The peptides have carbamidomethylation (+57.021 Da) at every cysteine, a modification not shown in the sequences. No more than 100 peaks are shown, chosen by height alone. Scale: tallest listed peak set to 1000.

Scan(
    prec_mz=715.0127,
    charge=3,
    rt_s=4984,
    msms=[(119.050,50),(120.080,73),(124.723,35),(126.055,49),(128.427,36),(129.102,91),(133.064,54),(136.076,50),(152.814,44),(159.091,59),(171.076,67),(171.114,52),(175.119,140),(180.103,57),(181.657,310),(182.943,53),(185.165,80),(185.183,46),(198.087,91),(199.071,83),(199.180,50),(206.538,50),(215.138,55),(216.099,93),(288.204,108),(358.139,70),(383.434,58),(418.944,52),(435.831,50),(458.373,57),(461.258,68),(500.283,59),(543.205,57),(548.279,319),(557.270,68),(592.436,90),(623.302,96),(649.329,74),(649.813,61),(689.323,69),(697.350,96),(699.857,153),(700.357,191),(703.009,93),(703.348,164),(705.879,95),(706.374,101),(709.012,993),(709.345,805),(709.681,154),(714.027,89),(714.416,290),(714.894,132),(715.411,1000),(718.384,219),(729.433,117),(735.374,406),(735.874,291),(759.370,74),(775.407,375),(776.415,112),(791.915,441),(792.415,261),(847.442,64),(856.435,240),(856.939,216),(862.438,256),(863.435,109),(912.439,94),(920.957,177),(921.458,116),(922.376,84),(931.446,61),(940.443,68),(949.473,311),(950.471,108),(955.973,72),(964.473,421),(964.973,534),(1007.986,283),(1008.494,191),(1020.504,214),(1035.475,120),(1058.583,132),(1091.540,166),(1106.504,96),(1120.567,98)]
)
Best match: no reliable match

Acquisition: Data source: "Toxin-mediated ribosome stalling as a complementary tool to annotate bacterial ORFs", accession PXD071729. The specimen is from Mycobacterium tuberculosis H37Rv. Cleavage enzyme: trypsin. Acquired on Orbitrap Eclipse.